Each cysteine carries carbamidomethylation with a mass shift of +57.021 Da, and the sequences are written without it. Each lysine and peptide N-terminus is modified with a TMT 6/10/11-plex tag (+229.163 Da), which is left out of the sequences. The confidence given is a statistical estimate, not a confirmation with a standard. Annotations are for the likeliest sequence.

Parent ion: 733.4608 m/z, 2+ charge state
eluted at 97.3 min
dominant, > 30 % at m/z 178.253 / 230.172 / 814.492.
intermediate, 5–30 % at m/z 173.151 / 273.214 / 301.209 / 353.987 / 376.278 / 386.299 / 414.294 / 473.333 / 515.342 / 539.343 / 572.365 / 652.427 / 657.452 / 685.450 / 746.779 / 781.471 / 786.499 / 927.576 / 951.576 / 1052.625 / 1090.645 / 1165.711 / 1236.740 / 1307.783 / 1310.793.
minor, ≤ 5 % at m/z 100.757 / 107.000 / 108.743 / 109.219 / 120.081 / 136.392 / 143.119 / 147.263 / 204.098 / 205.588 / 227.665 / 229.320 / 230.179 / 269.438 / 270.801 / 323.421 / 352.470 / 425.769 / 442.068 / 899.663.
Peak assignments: 376.278 [y1], 539.343 [y2], 652.427 [y3], 781.471 [y4], 951.576 [y6], 1052.625 [y7], 1165.711 [y8], 301.209 [b1], 414.294 [b2], 515.342 [b3], 572.365 [b4], 685.450 [b5], 814.492 [b6], 927.576 [b7], 1090.645 [b8], 273.214 [a1], 386.299 [a2], 657.452 [a5], 786.499 [a6], 230.172 [tag ion]
Hits:
* ALTGLEIYK	99%
PTMs: only the fixed ones
Calculated monoisotopic mass: 1464.8958 Da
Bonds covered: 8 of 8
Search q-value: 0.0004
Protein: CO dehydrogenase/acetyl-CoA synthase delta subunit, TIM barrel (Dhaf_2796, B8FXA1)
Protein positions: 2-10

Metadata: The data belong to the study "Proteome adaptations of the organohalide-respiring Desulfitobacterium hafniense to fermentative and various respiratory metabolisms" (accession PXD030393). Sample origin: Desulfitobacterium hafniense DCB-2. Proteins were subjected to digestion with trypsin. Fragmentation was carried out by HCD, with Orbitrap Fusion Lumos as the instrument.